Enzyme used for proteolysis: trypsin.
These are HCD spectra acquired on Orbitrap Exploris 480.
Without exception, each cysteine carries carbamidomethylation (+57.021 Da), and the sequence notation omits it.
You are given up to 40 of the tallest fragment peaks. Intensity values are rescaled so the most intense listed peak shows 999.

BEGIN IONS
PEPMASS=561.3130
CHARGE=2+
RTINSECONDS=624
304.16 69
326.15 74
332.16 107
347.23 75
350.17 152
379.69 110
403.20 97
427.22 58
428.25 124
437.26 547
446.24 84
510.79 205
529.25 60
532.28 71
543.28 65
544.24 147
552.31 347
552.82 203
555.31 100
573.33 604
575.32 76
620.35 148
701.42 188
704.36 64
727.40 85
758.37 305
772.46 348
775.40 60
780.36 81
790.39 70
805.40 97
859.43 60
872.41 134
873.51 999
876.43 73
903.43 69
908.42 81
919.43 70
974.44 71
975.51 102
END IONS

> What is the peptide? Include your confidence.
TFTAKPETVK
Posterior probability: 99%

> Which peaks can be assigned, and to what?
m/z 332.16: b3-H2O
m/z 347.23: y3
m/z 350.17: b3
m/z 379.69: b7-NH3 2+
m/z 403.20: b4-H2O
m/z 427.22: int PETV
m/z 428.25: y8-H2O 2+
m/z 437.26: y8 2+
m/z 510.79: y9 2+
m/z 532.28: b5-NH3
m/z 552.31: p-H2O 2+
m/z 555.31: y5-H2O
m/z 573.33: y5
m/z 701.42: y6
m/z 758.37: b7-NH3
m/z 772.46: y7
m/z 775.40: b7
m/z 859.43: b8-NH3
m/z 873.51: y8
m/z 975.51: b9

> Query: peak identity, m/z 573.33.
Ion: y5. m/z: 573.33. Corresponds to the last 5 residues (PETVK), charge 1+.

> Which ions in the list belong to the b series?
b3, b7 and b9.